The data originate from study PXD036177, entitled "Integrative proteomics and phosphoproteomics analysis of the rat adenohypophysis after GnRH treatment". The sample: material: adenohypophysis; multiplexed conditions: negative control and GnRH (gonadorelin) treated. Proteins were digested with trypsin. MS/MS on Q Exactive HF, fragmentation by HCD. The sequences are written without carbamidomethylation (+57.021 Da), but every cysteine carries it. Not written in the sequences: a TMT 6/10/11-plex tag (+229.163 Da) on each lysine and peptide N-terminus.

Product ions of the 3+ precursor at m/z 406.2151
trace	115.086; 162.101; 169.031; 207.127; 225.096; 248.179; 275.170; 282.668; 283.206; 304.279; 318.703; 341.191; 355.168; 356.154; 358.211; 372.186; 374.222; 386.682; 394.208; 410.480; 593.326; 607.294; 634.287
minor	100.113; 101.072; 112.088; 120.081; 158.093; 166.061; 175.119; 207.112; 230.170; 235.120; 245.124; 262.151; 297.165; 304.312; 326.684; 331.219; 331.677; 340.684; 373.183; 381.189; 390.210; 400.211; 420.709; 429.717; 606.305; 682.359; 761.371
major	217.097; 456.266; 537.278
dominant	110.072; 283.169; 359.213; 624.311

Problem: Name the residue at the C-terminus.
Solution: R, that is, arginine.

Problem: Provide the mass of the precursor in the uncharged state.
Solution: The value is 1215.623 Da, the product of (m/z − 1.00728) and 3.

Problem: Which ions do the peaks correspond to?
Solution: 175.119 y1+ +R, 262.151 y2+ +S, 390.210 y3+ +Q, 537.278 y4+ +F, 624.311 y5+ +S, 761.371 y6+ +H, 381.189 y6++, 429.717 y7++ +P, 359.213 b1+ +E, 456.266 b2+ +P, 593.326 b3+ +H, 297.165 b3++, 340.684 b4++ +S, 158.093 y1-NH3+, 245.124 y2-NH3+, 373.183 y3-NH3+, 606.305 y5-H2O+, 372.186 y6-H2O++, 420.709 y7-H2O++, 331.677 b4-H2O++, 331.219 a1+, 400.211 parent-H2O+++, 225.096 internal-HS, 235.120 internal-PH, 101.072 imm(Q), 110.072 imm(H), 112.088 imm(R-NH3), 120.081 imm(F), 230.170 cleaved tag

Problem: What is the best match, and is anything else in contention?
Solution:
- EPHSFQSR [0.99]

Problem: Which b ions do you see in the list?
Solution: b1, b2, b3 and b4.

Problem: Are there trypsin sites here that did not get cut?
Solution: Count: 0.

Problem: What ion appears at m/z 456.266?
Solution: m/z 456.266 represents b2+, namely the first 2 residues (EP), charge 1+.